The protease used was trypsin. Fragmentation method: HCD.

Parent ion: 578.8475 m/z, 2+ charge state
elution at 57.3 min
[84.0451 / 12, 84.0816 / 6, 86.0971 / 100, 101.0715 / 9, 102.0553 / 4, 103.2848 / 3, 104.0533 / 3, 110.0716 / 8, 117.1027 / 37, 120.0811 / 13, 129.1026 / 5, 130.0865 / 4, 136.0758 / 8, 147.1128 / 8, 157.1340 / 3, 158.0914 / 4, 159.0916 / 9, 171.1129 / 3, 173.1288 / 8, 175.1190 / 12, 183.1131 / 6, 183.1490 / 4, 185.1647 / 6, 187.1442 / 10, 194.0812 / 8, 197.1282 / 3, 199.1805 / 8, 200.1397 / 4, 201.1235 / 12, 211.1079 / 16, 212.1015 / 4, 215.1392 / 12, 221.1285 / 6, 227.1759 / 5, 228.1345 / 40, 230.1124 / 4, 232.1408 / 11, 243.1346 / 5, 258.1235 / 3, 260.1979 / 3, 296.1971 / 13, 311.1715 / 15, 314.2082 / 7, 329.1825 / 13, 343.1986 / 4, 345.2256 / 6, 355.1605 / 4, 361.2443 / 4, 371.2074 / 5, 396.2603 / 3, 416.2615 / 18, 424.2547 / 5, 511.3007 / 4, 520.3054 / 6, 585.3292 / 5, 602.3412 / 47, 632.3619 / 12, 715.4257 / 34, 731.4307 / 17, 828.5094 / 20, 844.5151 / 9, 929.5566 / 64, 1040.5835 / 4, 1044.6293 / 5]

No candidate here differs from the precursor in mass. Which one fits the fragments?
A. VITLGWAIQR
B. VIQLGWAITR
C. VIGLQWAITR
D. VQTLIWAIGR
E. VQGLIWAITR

D, namely VQTLIWAIGR.

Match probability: 99%
Fragment matches:
ion	m/z
y1	175.12
y2	232.14
y3	345.23
y4	416.26
y5	602.34
y6	715.43
y7	828.51
y8	929.56
b2	228.13
b3	329.18
y1-NH3	158.09
y9-NH3	1040.58
y9-H2O^2+	520.31
b2-NH3	211.11
b3-H2O	311.17
b4-H2O	424.25
a2	200.14
internal IG	171.11
internal TL-CO	187.14
internal TL-H2O	197.13
internal LI-CO	199.18
internal QT-H2O	212.10
internal TL	215.14
internal LI	227.18
internal QT	230.11
internal WA	258.12
internal QTL	343.20
internal IWA	371.21
imm Q-NH3	84.05
imm L/I	86.10
imm Q	101.07
imm W	159.09
Probably mixed in: ISLLVGDVTIK (2+, m/z 579.36): y1 147.11, b2 201.12, y2 260.20, b3 314.21, y3 361.24, y6 632.36, y7 731.43, y8 844.52, y10 1044.63